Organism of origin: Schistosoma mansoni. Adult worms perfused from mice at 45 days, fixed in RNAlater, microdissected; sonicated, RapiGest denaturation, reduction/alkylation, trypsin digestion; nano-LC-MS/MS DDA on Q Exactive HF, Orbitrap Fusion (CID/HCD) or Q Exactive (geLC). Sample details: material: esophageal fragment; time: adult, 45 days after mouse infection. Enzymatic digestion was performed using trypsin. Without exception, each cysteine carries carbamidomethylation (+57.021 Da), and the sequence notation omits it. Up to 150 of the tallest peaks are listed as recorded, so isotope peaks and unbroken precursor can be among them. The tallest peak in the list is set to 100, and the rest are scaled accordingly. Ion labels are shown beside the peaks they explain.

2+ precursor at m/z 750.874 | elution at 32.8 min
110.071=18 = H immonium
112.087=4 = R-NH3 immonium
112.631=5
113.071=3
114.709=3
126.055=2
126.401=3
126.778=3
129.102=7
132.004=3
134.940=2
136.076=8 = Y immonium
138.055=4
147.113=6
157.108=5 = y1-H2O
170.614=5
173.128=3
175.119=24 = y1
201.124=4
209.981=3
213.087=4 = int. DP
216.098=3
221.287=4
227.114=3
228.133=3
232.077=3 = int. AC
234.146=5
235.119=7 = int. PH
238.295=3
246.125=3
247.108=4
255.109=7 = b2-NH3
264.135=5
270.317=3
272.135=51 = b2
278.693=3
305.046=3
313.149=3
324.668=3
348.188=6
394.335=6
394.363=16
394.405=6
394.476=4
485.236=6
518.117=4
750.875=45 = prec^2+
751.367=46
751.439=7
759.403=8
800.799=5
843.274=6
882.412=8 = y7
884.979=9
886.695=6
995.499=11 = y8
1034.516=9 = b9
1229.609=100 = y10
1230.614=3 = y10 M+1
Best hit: RDPHLACIAYER - 90%
Molecular formula: C64H101N21O19S
Source protein: Clathrin heavy chain (A0A3Q0KQD5)
Location: 913-924
Observed mass: 1499.733 Da
Residues the ladder does not order: R1-D2, P3-H4, A6-A9, Y10-E11